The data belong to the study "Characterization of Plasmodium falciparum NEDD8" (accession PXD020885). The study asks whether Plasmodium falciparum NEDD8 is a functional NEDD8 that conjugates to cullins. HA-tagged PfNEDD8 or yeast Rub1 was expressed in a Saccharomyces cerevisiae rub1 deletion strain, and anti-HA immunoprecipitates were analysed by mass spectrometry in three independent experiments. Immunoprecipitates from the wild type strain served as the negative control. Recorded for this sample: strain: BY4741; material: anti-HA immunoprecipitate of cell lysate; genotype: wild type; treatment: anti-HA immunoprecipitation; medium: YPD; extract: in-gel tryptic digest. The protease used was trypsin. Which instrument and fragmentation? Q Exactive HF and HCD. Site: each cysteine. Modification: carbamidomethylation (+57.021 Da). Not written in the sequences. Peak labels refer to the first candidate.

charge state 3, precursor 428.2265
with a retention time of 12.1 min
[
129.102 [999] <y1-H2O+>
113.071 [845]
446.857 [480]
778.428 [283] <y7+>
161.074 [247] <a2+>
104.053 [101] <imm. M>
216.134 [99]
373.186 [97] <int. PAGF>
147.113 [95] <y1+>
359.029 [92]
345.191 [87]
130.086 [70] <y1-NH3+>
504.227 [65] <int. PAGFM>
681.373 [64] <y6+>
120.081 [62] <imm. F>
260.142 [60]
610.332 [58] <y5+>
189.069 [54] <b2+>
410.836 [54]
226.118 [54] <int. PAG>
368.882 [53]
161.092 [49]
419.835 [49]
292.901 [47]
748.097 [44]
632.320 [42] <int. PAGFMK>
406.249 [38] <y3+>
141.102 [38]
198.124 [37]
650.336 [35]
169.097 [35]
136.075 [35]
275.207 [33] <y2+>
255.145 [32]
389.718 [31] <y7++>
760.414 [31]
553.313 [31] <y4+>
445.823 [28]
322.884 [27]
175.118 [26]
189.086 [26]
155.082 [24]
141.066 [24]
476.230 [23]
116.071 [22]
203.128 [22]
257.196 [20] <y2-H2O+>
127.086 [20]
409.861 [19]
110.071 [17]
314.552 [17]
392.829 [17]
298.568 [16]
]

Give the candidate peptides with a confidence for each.
GMTSKPAGFMKK
Confidence in the match: high

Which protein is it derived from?
Small ribosomal subunit protein uS19 (RPS15, Q01855), residues 48 to 59.

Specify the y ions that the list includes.
y1, y2, y3, y4, y5, y6 and y7.

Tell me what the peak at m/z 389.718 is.
The identity of the m/z 389.718 peak is y7++: the last 7 residues (PAGFMKK), charge 2+.